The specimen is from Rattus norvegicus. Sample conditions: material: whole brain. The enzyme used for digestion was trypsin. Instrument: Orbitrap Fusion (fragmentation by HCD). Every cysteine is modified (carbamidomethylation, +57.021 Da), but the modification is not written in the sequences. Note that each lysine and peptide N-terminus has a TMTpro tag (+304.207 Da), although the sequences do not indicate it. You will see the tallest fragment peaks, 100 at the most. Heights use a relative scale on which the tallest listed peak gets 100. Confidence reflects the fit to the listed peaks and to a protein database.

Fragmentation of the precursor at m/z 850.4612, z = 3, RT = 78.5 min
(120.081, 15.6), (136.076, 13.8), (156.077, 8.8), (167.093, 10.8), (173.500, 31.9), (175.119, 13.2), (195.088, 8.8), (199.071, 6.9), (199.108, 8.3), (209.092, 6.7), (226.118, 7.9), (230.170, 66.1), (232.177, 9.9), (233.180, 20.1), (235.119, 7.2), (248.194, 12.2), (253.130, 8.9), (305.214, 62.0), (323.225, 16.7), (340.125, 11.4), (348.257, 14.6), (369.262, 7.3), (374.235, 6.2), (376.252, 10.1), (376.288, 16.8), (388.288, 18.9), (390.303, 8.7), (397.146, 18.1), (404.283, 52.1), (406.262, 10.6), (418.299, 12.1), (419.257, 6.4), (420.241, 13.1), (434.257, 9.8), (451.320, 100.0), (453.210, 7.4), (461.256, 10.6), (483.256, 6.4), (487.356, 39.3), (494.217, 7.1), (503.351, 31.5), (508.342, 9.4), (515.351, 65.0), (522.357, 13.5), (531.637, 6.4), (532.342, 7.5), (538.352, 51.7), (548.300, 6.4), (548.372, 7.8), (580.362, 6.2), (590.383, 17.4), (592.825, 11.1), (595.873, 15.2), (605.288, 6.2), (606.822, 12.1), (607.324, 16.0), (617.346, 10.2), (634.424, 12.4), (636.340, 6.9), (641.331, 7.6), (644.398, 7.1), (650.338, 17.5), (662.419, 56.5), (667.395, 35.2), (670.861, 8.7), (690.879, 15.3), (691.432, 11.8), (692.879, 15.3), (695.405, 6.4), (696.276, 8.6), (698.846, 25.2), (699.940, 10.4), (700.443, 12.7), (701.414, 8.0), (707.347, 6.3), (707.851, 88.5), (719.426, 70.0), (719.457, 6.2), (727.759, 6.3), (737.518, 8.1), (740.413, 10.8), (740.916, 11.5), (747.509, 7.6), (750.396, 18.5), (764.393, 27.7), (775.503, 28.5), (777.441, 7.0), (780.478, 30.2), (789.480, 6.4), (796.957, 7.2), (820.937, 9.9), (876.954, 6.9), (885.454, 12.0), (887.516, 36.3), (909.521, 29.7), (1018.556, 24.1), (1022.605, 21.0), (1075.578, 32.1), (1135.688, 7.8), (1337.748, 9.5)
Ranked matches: {"VVSEPAMGHSDLLELESK": "99%"}
Modified residues: only the fixed ones | Intensity explained: 52% | Cleavages seen: 16 of 17 | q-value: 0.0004 | Taxon: Rattus norvegicus | Measured neutral mass: 2548.362 Da
Peak assignments: y1 451.320, y2 538.352, y3 667.395, y4 780.478, y5 909.521, y6 1022.605, y7 1135.688, y9 1337.748, b1 404.283, b2 503.351, b3 590.383, b4 719.426, b6 887.516, b7 1018.556, b8 1075.578, b9++ 606.822, b10++ 650.338, b11++ 707.851, b12++ 764.393, b13++ 820.937, b14++ 885.454, y8-NH3++ 617.346, b4-H2O 701.414, b10-H2O++ 641.331, b11-H2O++ 698.846, a1 376.288, a4 691.432, int GH-CO 167.093, int GH 195.088, int HSD 340.125, int GHSD 397.146, int HSDL 453.210, int PAMGH 494.217, intact tag 305.214, b9++ M+1 607.324